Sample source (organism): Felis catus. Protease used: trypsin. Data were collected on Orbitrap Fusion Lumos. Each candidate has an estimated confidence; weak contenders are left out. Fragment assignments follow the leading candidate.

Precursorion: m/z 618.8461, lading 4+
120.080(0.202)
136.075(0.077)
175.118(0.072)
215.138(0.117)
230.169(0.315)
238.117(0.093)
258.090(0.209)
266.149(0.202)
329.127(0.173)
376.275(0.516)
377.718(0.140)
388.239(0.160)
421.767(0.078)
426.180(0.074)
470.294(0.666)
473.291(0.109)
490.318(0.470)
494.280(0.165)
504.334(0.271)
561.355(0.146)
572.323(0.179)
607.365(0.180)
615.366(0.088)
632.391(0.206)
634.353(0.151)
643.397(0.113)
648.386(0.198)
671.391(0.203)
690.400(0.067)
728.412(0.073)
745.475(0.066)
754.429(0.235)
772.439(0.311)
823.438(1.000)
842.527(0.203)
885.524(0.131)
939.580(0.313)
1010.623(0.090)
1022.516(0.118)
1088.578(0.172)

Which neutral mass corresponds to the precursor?
2471.355 Da; that is (m/z − 1.00728) times 4.

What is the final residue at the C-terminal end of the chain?
Lysine, i.e. K.

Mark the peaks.
376.275: y1 +K[+229.1629]
504.334: y2 +Q
632.391: y3 +Q
745.475: y4 +L
842.527: y5 +P
421.767: y5++
939.580: y6 +P
470.294: y6++
1010.623: y7 +A
634.353: y9++ +PC[+57.0215]
494.280: b2 +[+229.1629]-TY
607.365: b3 +I
823.438: b5 +TD
615.366: y3-NH3
690.400: b4-H2O
1088.578: b8-H2O
215.138: internal IT
258.090: internal PC[+57.0215]
266.149: internal APP
329.127: internal PC[+57.0215]A
426.180: internal PC[+57.0215]AP
136.075: imm. Y
230.169: intact tag

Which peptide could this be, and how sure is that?
[+229.1629]-TYITDPVSVPC[+57.0215]APPLQQK[+229.1629]
Confidence: very strong
Competing matches: none found

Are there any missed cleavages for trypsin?
None.

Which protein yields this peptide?
LIM zinc-binding domain-containing protein (LPP, A0ABI8AAJ6), residues 379 to 396.

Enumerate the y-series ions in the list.
y1, y2, y3, y4, y5, y6, y7 and y9.